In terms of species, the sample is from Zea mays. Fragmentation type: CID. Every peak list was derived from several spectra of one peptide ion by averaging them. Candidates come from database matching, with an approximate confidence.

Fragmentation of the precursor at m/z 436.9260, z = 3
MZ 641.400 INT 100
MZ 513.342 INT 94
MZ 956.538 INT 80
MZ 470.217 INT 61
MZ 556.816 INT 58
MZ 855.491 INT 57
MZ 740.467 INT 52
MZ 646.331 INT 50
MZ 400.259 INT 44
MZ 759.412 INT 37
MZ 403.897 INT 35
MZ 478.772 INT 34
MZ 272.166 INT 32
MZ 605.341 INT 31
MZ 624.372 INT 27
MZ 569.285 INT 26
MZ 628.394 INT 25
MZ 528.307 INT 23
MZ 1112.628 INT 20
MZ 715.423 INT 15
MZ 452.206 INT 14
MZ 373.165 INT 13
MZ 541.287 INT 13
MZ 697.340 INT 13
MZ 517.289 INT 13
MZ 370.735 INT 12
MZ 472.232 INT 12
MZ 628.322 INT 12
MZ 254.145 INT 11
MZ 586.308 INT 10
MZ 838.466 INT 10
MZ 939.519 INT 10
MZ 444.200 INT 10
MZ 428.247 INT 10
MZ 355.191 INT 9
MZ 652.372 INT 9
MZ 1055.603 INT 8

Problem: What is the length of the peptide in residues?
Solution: The peptide has 12 residues.

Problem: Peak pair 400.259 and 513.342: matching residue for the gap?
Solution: Gap: 113.083 | Match: leucine or isoleucine (L/I) | Residue mass: 113.084

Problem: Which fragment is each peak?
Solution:
b3: 254.145
y2: 272.166
int(PGVT): 355.191
y6(2+): 370.735
int(GVTD): 373.165
y3: 400.259
y11(3+): 403.897
y7(2+): 428.247
int(TDVQ): 444.200
int(PGVTD): 470.217
y8(2+): 478.772
y4: 513.342
y9(2+): 528.307
a6: 541.287
y10(2+): 556.816
b6: 569.285
y11(2+): 605.341
y5-NH3: 624.372
y5: 641.400
y6: 740.467
y7-NH3: 838.466
y7: 855.491
y8-NH3: 939.519
y8: 956.538
y9: 1055.603
y10: 1112.628

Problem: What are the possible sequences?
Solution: VPGVTDVQLKPR
Reliability: secure